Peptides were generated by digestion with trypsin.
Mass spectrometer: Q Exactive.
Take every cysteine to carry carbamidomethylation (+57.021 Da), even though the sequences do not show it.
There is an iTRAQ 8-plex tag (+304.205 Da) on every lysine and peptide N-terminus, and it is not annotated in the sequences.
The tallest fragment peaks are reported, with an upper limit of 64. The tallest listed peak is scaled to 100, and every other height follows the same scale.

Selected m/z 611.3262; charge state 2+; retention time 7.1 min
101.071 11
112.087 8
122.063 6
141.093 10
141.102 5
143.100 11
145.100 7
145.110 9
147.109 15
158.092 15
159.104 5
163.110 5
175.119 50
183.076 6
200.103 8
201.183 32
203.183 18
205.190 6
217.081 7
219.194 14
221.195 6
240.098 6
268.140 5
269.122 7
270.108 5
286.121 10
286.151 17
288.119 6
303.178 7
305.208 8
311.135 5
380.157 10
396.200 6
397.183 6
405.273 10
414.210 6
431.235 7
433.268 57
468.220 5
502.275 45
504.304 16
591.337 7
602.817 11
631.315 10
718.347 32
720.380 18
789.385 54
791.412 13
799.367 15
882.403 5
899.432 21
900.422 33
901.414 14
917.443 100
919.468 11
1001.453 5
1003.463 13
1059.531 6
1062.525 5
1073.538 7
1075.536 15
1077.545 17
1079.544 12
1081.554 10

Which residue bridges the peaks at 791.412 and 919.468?
Peak-to-peak difference 128.056; matches glutamine (Q), residue mass 128.059.

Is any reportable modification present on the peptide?
No reportable modification.

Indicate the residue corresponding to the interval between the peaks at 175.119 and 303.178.
A gap of 128.059 fits glutamine (Q), residue mass 128.059.

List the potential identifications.
* QASEAQQR: very high

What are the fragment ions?
  101.071 Q immonium
  112.087 R-NH3 immonium
  158.092 y1-NH3
  175.119 y1
  200.103 internal-AQ
  217.081 internal-SE
  270.108 internal-ASE-H2O
  286.151 y2-NH3
  288.119 internal-ASE
  303.178 y2
  405.273 a1
  414.210 y3-NH3
  431.235 y3
  433.268 b1
  502.275 y4
  504.304 b2
  591.337 b3
  602.817 precursor-NH3++
  631.315 y5
  718.347 y6
  720.380 b4
  789.385 y7
  791.412 b5
  919.468 b6

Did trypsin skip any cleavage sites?
No missed sites.